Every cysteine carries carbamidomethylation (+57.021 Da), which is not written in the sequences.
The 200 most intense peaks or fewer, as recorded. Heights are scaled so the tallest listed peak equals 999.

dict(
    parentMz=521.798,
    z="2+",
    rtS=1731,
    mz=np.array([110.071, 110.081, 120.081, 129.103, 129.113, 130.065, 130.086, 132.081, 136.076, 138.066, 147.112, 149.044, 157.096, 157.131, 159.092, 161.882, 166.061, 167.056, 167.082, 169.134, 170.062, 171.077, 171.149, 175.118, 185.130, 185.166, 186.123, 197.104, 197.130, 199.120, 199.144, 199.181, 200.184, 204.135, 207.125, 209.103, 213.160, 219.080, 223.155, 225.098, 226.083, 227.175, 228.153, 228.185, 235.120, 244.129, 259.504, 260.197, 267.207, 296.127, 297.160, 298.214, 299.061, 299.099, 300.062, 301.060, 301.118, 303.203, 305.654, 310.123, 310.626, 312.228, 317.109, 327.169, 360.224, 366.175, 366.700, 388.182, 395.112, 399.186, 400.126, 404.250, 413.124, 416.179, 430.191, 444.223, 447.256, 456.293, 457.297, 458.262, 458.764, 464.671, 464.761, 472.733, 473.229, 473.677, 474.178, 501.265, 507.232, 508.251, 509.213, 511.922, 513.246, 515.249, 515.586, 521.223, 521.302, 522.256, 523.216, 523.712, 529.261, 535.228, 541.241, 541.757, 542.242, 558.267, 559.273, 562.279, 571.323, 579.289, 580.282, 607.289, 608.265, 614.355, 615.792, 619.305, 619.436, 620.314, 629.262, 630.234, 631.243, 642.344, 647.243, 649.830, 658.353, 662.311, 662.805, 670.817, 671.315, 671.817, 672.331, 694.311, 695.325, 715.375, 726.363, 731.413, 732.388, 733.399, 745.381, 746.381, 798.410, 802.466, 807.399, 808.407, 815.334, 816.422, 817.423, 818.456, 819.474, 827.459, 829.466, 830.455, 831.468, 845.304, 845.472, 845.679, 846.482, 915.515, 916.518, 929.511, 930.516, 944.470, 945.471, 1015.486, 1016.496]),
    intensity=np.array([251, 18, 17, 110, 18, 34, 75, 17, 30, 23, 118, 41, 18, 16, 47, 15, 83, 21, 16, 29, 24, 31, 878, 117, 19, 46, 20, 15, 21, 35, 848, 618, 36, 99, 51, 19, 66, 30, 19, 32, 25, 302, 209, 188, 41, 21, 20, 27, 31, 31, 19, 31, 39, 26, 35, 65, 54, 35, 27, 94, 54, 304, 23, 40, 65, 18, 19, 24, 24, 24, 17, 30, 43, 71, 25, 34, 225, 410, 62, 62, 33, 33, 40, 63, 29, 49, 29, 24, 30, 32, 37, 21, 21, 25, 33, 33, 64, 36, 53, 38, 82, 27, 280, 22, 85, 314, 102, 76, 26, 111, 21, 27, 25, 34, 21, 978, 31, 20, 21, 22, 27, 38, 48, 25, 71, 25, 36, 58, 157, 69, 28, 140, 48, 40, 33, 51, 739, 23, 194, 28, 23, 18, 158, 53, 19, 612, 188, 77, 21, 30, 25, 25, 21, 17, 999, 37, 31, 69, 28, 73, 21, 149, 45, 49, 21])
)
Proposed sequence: LLASSDPLAR
Chance of being right: 0.99
Mods: none | Chemical formula: C45H79N13O15 | Theoretical neutral mass: 1041.5819 Da | Matched intensity: 19% | Backbone bonds with an ion: 7 of 9 | Taxon: Equus caballus | Measured neutral mass: 1041.581 Da
What each peak is:
199.181	a2
816.422	y8
456.293	y4
227.175	b2
745.381	y7
817.423	y8 iso1
175.118	y1
929.511	y9
658.353	y6
457.297	y4 iso1
200.184	a2 iso1
298.214	b3
746.381	y7 iso1
571.323	y5
798.410	y8-H2O
930.516	y9 iso1
129.113	immonium R

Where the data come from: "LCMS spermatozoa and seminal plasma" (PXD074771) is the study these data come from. The analysed material came from Equus caballus. The sample: material: spermatozoa (semen pellet). The enzyme used for digestion was trypsin. The spectra come from Q Exactive HF, and fragmentation was by HCD.